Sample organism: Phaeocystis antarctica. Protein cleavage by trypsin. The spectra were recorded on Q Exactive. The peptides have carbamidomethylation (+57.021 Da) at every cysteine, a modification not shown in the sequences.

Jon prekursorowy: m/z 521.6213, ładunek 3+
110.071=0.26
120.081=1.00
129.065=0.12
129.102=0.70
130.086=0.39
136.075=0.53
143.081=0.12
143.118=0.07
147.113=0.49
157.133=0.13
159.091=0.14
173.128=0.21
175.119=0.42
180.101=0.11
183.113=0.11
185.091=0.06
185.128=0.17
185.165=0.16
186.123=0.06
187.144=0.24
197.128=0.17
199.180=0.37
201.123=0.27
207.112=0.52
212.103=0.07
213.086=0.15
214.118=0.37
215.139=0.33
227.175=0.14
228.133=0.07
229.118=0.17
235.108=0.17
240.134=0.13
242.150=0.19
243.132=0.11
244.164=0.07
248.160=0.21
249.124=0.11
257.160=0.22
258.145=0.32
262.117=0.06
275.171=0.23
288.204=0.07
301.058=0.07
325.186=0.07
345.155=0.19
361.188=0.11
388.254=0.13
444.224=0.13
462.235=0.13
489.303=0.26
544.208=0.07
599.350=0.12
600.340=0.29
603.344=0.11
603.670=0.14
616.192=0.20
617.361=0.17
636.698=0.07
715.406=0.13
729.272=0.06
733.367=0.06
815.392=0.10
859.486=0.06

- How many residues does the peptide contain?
  It has 13 residues.

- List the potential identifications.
  VNFTIEELQTIQK (prob. 99%)

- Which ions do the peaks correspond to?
  F immonium at 120.081 | y1-H2O at 129.102 | y1-NH3 at 130.086 | y1 at 147.113 | a2 at 186.123 | b2 at 214.118 | y2-H2O at 257.160 | y2-NH3 at 258.145 | y2 at 275.171 | b3 at 361.188 | y3 at 388.254 | b4-H2O at 444.224 | b4 at 462.235 | y4 at 489.303 | y5-H2O at 599.350 | y5-NH3 at 600.340 | y5 at 617.361 | b7-H2O at 815.392 | y7 at 859.486

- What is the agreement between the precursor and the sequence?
  We calculate m/z 521.6190, so the error is +4.4 ppm.

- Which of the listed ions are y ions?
  y1, y2, y3, y4, y5 and y7.